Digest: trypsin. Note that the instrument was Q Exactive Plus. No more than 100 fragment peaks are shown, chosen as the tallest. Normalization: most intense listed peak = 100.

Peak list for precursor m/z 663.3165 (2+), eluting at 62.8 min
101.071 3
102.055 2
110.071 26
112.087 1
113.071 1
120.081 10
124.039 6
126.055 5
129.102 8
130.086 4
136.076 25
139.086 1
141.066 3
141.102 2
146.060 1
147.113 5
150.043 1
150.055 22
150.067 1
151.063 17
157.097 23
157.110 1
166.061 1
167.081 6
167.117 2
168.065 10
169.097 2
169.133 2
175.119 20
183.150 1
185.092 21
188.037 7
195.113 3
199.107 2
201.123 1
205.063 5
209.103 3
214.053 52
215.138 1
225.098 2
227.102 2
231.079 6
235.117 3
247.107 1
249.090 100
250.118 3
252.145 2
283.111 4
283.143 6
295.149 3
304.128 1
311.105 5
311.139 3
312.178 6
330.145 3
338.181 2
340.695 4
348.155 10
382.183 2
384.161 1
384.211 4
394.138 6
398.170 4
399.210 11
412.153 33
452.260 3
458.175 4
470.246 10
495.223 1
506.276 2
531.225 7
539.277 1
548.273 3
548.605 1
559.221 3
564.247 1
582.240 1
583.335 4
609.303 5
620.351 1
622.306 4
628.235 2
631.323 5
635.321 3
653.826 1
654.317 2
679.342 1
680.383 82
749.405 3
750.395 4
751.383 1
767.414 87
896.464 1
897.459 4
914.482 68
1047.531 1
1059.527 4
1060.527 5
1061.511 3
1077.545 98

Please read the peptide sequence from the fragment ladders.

Precursor: m/z 663.3165; charge: 2+; neutral mass: 1324.618 Da.

y fragments, read from the C-terminus, starting with one water and one proton (19.018):
y1 175.119: +156.101 = R
y2 312.178: +137.059 = H
y3 399.210: +87.032 = S
y4 470.246: +71.036 = A
y5 583.335: +113.089 = L/I
y6 680.383: +97.048 = P
y7 767.414: +87.031 = S
y8 914.482: +147.068 = F
y9 1077.545: +163.063 = Y
MH+ - last y ion: 248.08 = a gap that may be M(+15.99) + T (this step gives no order)

Series: b; read from: N-terminus; start: a proton (1.007):
b2 249.090: +248.083 = a gap that may be M(+15.99) + T (this step gives no order)
b3 412.153: +163.063 = Y
b4 559.221: +147.068 = F

Together the steps give [248.083 Da]YFSPLASHR, with each open stretch written as its mass. Leu and Ile weigh the same, so both are written L.

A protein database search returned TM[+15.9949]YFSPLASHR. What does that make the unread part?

The gap of 248.083 is TM[+15.9949], calculated 248.083.
Peptide mass: 1324.623 Da (calculated).

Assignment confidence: high
Matched peaks: immonium H at 110.071, immonium R-17 at 112.087, immonium F at 120.081, immonium Y at 136.076, y1-18 at 157.110, y1 at 175.119, b2-64 at 185.092, int SH at 225.098, b2-18 at 231.079, b2 at 249.090, int M[+15.9949]Y-28 at 283.111, int YF-28 at 283.143, y2-17 at 295.149, int M[+15.9949]Y at 311.105, int YF at 311.139, y2 at 312.178, y6(2+) at 340.695, b3-64 at 348.155, y3-17 at 382.183, a3 at 384.161, y7(2+) at 384.211, b3-18 at 394.138, int YFS at 398.170, y3 at 399.210, b3 at 412.153, int M[+15.9949]YF at 458.175, y4 at 470.246, b4-64 at 495.223, a4 at 531.225, y9(2+) at 539.277, b4 at 559.221, y5 at 583.335, precursor-64(2+) at 631.323, precursor-18(2+) at 654.317, y6 at 680.383, y7-18 at 749.405, y7-17 at 750.395, y7 at 767.414, y8-18 at 896.464, y8-17 at 897.459, y8 at 914.482, y9-18 at 1059.527, y9-17 at 1060.527, y9 at 1077.545